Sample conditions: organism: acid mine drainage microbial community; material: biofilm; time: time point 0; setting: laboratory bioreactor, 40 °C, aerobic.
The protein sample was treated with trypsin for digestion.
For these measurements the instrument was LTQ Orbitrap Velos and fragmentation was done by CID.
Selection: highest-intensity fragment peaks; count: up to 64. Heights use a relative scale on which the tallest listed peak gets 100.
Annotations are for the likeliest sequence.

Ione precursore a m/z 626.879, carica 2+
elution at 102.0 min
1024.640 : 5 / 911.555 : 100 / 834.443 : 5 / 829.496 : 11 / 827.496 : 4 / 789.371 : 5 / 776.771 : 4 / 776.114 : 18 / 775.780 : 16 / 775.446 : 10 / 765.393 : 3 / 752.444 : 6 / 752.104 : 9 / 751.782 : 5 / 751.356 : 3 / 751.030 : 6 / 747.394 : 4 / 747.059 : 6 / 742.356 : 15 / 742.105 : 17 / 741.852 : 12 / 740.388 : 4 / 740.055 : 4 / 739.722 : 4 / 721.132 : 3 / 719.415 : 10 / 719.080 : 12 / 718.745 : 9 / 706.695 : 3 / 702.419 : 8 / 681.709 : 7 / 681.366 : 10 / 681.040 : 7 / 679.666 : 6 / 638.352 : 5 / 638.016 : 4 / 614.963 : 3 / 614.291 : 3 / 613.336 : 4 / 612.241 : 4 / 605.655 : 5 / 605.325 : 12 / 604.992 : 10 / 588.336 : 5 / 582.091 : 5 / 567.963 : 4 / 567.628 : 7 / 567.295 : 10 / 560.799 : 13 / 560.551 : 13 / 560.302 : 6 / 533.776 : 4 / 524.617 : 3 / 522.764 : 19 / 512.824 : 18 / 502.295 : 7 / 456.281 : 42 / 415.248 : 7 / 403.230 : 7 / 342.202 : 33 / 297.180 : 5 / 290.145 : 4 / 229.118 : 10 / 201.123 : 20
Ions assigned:
- y(5), 588.336
- y(8), 911.555
- y(8)^2+, 456.281
- y(9), 1024.640
- y(9)^2+, 512.824
- b(2), 229.118
- b(3), 342.202
- a(2), 201.123
Matches:
1) DLLPILEQIAK (fairly confident, 85%)
PTMs: none
Chemical formula: C58H101N13O17
Theoretical neutral mass: 1251.7438 Da
Share of listed intensity explained: 36%
Residues the ladder does not order: D1-L2, P4-L6, E7-K11